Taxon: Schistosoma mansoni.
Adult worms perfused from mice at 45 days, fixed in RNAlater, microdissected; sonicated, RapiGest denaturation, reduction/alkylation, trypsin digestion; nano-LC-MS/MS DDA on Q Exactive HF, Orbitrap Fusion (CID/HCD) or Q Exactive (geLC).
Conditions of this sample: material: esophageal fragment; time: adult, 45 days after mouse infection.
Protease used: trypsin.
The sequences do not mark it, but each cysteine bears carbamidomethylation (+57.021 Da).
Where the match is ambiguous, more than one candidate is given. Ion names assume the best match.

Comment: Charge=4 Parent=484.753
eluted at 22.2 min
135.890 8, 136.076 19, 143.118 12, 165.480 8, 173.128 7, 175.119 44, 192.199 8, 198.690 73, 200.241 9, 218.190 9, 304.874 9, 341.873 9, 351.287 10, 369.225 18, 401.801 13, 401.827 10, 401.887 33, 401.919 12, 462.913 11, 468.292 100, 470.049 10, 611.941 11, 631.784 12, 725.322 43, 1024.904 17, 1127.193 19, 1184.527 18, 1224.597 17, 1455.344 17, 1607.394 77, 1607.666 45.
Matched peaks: 175.119 (y1) | 369.225 (y3) | 468.292 (y4)
Best hit: KPTSQTTSGPDRPDVPPR
Estimated probability: 0.60